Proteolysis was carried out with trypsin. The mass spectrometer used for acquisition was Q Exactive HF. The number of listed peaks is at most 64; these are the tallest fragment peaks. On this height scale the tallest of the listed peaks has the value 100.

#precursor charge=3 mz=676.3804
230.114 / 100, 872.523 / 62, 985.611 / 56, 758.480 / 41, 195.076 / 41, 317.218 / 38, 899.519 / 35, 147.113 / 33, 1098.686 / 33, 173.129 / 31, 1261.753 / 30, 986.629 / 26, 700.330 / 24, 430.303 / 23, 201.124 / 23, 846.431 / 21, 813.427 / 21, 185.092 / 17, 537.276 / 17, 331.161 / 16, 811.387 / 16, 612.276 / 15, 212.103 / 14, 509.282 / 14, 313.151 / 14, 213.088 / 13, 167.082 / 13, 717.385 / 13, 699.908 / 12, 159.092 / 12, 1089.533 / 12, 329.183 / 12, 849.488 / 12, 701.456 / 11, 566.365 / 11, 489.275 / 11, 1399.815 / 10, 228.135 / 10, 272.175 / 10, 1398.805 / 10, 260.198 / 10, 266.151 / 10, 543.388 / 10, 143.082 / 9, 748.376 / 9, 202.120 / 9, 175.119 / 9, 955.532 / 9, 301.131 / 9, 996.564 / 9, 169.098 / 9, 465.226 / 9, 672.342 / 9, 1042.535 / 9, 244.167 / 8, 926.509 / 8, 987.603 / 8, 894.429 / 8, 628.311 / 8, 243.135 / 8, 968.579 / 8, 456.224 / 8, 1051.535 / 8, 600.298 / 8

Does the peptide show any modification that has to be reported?
The answer is no.

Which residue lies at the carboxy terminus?
K, lysine.

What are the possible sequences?
  TQTVQAHYILNGGTLLGLK (99%)

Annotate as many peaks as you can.
* 147.113 = y1
* 173.129 = int TV-CO
* 201.124 = int TV
* 202.120 = a2
* 212.103 = b2-H2O
* 213.088 = b2-NH3
* 228.135 = int VQ
* 230.114 = b2
* 260.198 = y2
* 301.131 = int HY
* 313.151 = b3-H2O
* 317.218 = y3
* 329.183 = int QTV
* 331.161 = b3
* 430.303 = y4
* 456.224 = b8-H2O 2+
* 465.226 = b8 2+
* 543.388 = y5
* 699.908 = y13 2+
* 701.456 = y7
* 748.376 = b7-H2O
* 758.480 = y8
* 872.523 = y9
* 899.519 = y17 2+
* 968.579 = y10-NH3
* 985.611 = y10
* 1042.535 = b9
* 1098.686 = y11
* 1261.753 = y12
* 1398.805 = y13
* 1399.815 = y13 M+1

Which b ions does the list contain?
b2, b3, b8 and b9.

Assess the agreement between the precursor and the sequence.
Theory gives m/z 676.3810; the error is then -0.9 ppm.

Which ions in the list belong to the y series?
y1, y2, y3, y4, y5, y7, y8, y9, y10, y11, y12, y13 and y17.

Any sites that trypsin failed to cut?
None.